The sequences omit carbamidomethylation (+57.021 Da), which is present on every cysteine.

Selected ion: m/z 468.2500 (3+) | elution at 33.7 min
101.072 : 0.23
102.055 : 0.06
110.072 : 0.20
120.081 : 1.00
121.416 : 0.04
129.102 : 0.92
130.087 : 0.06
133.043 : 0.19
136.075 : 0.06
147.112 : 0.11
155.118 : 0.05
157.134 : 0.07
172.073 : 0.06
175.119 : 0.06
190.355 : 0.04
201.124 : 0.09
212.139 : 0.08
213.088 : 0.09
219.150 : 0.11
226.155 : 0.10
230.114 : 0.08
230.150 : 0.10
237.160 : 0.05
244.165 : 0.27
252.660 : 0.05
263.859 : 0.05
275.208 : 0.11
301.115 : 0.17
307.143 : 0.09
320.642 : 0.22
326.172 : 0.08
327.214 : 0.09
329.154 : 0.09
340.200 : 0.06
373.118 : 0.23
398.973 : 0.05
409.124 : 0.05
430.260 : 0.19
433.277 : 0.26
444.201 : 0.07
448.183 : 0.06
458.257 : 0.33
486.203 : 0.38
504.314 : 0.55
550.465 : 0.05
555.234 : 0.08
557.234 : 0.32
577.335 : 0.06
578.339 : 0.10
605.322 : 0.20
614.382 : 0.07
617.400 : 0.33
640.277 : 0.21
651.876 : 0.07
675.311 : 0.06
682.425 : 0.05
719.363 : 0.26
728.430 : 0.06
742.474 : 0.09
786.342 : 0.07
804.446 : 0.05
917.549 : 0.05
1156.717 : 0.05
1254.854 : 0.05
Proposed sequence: CPDIATQLAGTKK
Probability correct: 99%
PTMs: only the fixed ones
Molecular formula: C59H103N17O20S
Precursor mass error: -0.3 ppm
Share of listed intensity explained: 45%
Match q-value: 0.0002
From protein: Glutathione synthetase (GSS, P48637)
Ion assignments: 101.072 Q immonium; 129.102 y1-H2O+; 130.087 y1-NH3+; 133.043 a1+; 147.112 y1+; 230.114 internal AGT; 252.660 y5++; 275.208 y2+; 326.172 internal PDI; 373.118 b3+; 433.277 y4+; 486.203 b4+; 504.314 y5+; 557.234 b5+; 617.400 y6+; 640.277 b6-H2O+; 728.430 y7-NH3+; 786.342 b7+; 917.549 y9+
Likely co-fragmented peptide: RLGMFNIQHCK/3 at m/z 468.57, with 307.143 y2+; 327.214 b3+; 444.201 y3+; 458.257 b4+; 605.322 b5+; 719.363 b6+

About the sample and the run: The material is from Homo sapiens. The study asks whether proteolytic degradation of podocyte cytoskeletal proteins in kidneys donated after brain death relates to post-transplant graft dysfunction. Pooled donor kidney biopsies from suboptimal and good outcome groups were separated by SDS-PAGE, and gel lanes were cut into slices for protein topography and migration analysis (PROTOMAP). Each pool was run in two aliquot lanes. Sample conditions: run type: fraction series; material: kidney cortex biopsy, pooled; fraction: gel slice 13. Protease: trypsin. The spectra were recorded on Q Exactive HF.